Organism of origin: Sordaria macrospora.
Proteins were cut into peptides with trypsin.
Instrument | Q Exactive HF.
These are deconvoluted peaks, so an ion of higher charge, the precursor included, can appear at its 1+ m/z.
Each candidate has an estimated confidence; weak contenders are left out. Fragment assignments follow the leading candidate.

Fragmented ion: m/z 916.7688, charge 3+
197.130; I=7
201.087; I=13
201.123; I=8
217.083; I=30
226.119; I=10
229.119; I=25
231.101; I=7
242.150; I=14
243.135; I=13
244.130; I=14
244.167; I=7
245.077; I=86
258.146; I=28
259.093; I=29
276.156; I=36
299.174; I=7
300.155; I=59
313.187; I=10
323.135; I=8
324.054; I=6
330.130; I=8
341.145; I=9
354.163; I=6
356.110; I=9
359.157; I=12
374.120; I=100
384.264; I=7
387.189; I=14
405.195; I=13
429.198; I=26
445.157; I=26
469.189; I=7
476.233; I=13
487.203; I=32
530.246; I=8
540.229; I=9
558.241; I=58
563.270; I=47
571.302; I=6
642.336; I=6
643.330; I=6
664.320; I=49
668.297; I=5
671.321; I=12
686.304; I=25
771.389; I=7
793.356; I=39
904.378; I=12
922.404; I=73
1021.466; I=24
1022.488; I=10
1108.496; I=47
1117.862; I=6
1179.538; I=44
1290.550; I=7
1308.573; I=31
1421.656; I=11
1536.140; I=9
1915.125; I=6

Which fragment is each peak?
201.087 = int(EA) | 201.123 = int(ID-28) | 217.083 = int(DE-28) | 229.119 = int(ID) | 242.150 = int(IQ) | 243.135 = int(EI) | 244.130 = int(DK) | 245.077 = int(DE) | 258.146 = y_2-18 | 259.093 = int(EE) | 276.156 = y_2 | 300.155 = b_3 | 313.187 = int(IQA) | 330.130 = int(VDD) | 356.110 = int(DEE-18) | 359.157 = int(DDK) | 374.120 = int(DEE) | 387.189 = y_3-18 | 405.195 = y_3 | 429.198 = b_4 | 476.233 = y_4 | 487.203 = int(IDEE) | 530.246 = a_5 | 540.229 = b_5-18 | 558.241 = b_5 | 563.270 = y_5 | 643.330 = a_6 | 664.320 = y_6 | 671.321 = b_6 | 793.356 = y_7 | 904.378 = y_8-18 | 922.404 = y_8 | 1021.466 = y_9 | 1108.496 = y_10 | 1179.538 = y_11 | 1290.550 = y_12-18 | 1308.573 = y_12 | 1421.656 = y_13

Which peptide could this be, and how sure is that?
AIDEEIQAVDDKIEASVEETSAEEK
Estimated confidence: almost certain, 99%

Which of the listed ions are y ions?
y2, y3, y4, y5, y6, y7, y8, y9, y10, y11, y12 and y13.

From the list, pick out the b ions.
b3, b4, b5 and b6.